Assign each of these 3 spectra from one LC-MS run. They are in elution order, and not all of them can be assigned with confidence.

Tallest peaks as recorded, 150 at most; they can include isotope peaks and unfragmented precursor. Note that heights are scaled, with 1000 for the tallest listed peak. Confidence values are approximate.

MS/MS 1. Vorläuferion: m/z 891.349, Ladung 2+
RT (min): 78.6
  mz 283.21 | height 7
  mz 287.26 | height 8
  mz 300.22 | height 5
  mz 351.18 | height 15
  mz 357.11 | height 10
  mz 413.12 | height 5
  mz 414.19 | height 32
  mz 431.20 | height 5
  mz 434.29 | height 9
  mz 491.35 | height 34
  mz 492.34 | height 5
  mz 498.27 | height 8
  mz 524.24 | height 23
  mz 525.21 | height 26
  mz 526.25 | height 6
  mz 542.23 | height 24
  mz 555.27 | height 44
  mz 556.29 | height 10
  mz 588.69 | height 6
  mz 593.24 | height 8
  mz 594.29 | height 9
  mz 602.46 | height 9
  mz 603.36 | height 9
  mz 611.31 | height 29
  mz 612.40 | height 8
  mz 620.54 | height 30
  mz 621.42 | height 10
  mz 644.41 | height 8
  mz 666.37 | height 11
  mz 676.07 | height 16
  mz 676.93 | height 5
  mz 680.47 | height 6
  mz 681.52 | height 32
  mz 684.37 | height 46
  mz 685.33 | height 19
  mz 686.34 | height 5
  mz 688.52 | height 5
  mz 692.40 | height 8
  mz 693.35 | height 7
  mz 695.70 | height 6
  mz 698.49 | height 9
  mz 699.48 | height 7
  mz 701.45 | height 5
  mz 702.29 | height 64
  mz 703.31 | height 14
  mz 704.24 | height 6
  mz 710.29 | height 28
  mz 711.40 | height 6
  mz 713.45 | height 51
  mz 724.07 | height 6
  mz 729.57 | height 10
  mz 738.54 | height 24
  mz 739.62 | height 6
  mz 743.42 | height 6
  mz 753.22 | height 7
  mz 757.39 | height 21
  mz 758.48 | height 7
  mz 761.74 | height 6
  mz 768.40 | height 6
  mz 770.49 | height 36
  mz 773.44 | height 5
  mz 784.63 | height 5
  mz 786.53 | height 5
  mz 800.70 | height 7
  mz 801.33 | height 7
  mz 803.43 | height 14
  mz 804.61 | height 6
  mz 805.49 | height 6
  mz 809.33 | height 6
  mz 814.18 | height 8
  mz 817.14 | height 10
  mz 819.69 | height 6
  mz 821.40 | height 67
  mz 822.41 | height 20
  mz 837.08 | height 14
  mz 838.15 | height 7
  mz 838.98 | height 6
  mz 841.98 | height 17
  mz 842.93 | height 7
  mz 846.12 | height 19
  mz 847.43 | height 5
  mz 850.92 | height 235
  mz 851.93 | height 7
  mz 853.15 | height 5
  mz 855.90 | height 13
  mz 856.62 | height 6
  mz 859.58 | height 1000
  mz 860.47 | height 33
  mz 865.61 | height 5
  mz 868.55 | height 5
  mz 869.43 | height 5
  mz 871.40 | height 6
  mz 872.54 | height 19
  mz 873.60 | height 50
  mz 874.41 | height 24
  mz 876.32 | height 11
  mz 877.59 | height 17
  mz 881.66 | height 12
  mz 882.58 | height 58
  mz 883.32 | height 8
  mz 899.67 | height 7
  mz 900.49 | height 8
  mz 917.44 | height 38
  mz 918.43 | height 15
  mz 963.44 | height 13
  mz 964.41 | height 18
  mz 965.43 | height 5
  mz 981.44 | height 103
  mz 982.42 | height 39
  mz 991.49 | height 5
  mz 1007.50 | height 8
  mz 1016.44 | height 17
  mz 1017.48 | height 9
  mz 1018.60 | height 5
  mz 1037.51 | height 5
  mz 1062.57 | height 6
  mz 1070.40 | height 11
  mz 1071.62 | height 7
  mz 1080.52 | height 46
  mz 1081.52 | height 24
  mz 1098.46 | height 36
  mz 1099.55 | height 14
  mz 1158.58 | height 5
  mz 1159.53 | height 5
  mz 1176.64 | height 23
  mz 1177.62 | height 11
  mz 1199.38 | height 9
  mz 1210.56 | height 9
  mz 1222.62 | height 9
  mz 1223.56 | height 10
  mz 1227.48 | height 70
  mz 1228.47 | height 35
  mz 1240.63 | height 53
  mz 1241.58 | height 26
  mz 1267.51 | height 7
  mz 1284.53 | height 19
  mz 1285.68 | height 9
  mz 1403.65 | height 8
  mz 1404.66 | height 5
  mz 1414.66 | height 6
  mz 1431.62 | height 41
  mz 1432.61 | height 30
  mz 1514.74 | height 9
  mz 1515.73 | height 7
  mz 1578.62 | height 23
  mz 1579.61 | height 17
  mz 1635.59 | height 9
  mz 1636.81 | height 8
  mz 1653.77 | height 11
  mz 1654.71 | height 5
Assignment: C(cam)VN(-nh3)GQC(cam)VC(cam)HEGFM(ox)GK, 60%; alternatively C(cam)VNGQ(-nh3)C(cam)VC(cam)HEGFM(ox)GK, 5%
Peak labels, taking the likeliest candidate:
y5: 555.27
y6: 684.37
y7: 821.40
y8: 981.44
y8^2: 491.35
y10: 1240.63
y12^2: 713.45
b4: 414.19
b5: 542.23
b6: 702.29
b9: 1098.46
b10: 1227.48
b12: 1431.62
b13: 1578.62
b5-H2O: 524.24
b5-NH3: 525.21
precursor-H2O^2: 882.58
b5-NH3 isotope: 526.25
y5 isotope: 556.29
b6 isotope: 703.31
y7 isotope: 822.41
y8 isotope: 982.42
b9 isotope: 1099.55
b10 isotope: 1228.47
y10 isotope: 1241.58
b12 isotope: 1432.61
b13 isotope: 1579.61

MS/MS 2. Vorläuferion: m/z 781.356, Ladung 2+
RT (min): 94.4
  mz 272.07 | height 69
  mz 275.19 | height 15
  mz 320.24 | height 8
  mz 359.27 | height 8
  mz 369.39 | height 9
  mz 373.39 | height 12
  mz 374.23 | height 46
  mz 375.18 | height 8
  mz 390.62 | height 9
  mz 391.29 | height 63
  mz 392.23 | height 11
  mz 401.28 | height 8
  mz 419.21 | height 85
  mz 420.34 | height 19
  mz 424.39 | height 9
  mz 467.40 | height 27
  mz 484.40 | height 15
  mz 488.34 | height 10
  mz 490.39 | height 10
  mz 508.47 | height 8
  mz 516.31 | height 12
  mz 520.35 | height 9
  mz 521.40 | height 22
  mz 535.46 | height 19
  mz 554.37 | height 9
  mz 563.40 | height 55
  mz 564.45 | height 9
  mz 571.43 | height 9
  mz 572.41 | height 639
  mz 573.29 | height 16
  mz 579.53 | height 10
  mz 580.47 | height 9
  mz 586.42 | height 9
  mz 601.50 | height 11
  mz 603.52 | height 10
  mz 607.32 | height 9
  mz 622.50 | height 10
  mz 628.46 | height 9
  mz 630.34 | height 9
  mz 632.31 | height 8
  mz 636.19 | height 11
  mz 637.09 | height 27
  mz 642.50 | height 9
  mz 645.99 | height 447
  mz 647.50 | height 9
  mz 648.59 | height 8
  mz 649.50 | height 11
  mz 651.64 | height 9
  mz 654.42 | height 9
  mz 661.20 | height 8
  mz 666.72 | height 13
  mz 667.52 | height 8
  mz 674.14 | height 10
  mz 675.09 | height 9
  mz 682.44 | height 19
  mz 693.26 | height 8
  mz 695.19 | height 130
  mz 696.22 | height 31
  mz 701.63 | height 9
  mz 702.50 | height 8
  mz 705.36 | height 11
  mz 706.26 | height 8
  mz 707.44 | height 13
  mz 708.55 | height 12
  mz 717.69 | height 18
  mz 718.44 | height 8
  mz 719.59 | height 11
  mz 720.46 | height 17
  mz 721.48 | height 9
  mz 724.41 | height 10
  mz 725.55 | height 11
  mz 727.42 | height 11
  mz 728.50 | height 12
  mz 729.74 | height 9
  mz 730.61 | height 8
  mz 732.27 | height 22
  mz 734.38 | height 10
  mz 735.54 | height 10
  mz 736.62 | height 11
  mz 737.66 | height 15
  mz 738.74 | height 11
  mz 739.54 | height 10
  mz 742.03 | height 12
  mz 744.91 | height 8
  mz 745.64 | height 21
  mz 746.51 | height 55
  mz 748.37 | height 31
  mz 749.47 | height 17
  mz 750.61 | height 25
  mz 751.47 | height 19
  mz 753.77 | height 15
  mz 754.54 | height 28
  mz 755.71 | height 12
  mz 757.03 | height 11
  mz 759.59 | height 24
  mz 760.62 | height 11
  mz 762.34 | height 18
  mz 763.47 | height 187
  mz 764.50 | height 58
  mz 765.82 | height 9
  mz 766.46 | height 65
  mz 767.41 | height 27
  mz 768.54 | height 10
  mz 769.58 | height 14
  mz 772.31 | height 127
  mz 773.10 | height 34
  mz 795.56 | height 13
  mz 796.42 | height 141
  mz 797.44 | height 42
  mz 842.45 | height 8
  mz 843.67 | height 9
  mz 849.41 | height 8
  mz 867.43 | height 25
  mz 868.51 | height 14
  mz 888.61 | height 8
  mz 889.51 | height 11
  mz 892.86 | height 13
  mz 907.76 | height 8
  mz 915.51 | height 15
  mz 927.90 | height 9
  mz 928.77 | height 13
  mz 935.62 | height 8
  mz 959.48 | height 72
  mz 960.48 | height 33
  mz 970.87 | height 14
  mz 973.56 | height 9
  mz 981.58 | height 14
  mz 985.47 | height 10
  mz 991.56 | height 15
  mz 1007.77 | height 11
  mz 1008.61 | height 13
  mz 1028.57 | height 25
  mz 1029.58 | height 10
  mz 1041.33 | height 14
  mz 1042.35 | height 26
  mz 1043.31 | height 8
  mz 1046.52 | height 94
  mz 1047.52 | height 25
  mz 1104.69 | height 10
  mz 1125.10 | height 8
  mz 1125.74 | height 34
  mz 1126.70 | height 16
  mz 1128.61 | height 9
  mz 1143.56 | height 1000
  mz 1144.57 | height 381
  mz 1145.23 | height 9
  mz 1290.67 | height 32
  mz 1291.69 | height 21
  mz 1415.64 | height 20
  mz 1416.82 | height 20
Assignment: GDVFPSYTC(pam)TC(cam)LK, 90%
Peak labels:
y4: 521.40
y6: 796.42
y7: 959.48
y8: 1046.52
y9: 1143.56
y9^2: 572.41
y10: 1290.67
y10^2: 645.99
b3: 272.07
b4: 419.21
b7: 766.46
b8: 867.43
y8-H2O: 1028.57
y9-H2O^2: 563.40
b7-H2O: 748.37
a4: 391.29
y5 or y11^2: 695.19
precursor-H2O^2: 772.31
b7-H2O isotope: 749.47
b7 isotope: 767.41
y6 isotope: 797.44
b8 isotope: 868.51
y7 isotope: 960.48
y8-H2O isotope: 1029.58
y8 isotope: 1047.52
y9 isotope: 1144.57
y10 isotope: 1291.69

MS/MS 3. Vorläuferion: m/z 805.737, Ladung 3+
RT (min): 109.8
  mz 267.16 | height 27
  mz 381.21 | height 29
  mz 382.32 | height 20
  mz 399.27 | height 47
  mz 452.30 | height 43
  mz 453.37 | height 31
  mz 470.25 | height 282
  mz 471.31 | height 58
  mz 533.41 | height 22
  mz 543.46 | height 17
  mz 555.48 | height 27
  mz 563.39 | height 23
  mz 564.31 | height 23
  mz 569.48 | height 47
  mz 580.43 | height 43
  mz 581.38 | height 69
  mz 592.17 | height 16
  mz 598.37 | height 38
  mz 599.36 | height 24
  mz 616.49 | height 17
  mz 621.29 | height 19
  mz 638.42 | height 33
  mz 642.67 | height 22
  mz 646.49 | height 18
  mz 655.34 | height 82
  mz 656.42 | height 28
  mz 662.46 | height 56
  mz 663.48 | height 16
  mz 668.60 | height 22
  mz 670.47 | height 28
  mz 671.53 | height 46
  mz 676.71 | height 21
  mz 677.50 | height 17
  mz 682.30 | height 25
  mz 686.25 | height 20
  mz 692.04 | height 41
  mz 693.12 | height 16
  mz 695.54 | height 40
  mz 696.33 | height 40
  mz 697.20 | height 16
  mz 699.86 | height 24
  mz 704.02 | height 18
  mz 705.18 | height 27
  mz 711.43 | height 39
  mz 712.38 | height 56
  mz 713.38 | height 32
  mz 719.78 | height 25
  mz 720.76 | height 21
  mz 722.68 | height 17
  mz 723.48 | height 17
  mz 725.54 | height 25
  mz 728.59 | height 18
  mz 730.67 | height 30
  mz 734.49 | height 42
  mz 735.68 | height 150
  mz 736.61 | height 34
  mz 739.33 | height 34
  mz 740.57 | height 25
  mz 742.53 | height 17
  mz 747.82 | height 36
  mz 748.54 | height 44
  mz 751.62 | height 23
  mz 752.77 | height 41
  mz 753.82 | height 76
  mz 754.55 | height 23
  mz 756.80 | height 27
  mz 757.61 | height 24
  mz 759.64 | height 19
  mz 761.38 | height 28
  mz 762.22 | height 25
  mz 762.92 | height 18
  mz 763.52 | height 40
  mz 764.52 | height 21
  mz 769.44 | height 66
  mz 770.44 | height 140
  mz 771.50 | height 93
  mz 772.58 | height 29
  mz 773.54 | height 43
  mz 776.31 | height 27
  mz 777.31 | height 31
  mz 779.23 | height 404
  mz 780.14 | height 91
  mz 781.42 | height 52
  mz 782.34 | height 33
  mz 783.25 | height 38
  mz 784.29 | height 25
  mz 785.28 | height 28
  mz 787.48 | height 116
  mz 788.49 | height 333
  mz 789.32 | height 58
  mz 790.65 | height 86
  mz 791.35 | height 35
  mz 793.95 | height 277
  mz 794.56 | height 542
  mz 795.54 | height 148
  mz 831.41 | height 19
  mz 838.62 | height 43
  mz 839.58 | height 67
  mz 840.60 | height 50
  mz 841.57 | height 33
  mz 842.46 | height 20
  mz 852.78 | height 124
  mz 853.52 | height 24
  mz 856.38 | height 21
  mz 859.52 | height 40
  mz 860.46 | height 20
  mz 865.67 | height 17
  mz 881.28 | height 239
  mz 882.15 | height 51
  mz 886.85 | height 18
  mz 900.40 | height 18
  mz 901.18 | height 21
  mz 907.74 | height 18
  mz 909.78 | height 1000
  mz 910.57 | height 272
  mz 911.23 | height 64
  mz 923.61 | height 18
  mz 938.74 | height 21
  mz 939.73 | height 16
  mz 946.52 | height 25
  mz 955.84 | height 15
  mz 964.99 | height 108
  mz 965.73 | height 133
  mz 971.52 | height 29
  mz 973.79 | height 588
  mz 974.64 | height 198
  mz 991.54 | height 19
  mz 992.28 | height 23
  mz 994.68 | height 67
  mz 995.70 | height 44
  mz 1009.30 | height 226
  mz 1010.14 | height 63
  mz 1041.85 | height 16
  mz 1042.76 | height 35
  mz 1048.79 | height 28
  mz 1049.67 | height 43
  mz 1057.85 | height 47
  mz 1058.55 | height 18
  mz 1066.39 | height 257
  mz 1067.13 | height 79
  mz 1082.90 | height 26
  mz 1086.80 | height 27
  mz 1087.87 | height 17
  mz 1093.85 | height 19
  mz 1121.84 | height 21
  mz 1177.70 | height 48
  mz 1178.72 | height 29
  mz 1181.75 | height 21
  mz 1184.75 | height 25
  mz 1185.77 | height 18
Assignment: (fo)-QQNAQGGFSSTQDTVVALHALSK, 85%
Peak labels:
y14^2: 735.68
y15^2: 779.23
y16^2: 852.78
y17^2: 881.28
y18^2: 909.78
y19^2: 973.79
y20^2: 1009.30
y21^2: 1066.39
b3: 399.27
b4: 470.25
b5: 598.37
b6: 655.34
b7: 712.38
b8: 859.52
b9: 946.52
y19-NH3^2 or y19-H2O^2: 964.99
b4 isotope: 471.31
b6 isotope: 656.42
b7 isotope: 713.38
b8 isotope: 860.46

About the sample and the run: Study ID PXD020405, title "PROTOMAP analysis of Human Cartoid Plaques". The sample was sourced from Homo sapiens. Peptides were produced with trypsin as the protease. Ions fragmented via CID. Fragment m/z values are accurate only to about 0.5.